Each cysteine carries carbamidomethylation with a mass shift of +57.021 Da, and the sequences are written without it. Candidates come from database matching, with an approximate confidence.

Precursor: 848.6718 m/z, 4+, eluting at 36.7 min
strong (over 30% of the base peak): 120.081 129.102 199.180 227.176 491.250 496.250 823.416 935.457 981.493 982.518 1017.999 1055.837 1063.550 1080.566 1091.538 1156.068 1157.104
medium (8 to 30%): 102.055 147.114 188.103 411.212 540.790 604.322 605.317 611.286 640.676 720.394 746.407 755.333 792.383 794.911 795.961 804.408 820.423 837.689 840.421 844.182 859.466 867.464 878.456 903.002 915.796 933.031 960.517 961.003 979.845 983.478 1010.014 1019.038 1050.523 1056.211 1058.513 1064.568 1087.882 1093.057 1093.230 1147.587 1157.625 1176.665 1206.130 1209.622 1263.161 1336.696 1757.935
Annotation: 496.250 is y4, 611.286 is y5 +D, 411.212 is y7²⁺ +PL, 935.457 is y9 +GG, 1063.550 is y10 +K, 859.466 is y16²⁺, 640.676 is y18³⁺ +DS, 1017.999 is y19²⁺ +D, 1091.538 is y20²⁺ +F, 1156.068 is y21²⁺ +E, 227.176 is b2 +IL, 867.464 is b8, 981.493 is b9 +N, 491.250 is b9²⁺, 1080.566 is b10 +V, 540.790 is b10²⁺, 1209.622 is b11 +E, 199.180 is a2, 844.182 is prec-NH3⁴⁺, 102.055 is immonium E, 120.081 is immonium F
Proposed peptide: ILNNGHAFNVEFDDSQDKAVLKGGPLDGTYR picked at isotope +1
Confidence: strong
Modifications: none
Theoretical neutral mass: 3389.6640 Da
Cleavages seen: 13 of 30
Protein: Carbonic anhydrase 2 (CA2, P00918)
Protein's organism: Homo sapiens
Stretches of unproven order: N3-F8, D14-S15, Q16-L21, P25-L26, G28-R31

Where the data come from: Sample origin: Homo sapiens. Protease for the digest: trypsin. Method used for fragmentation: HCD.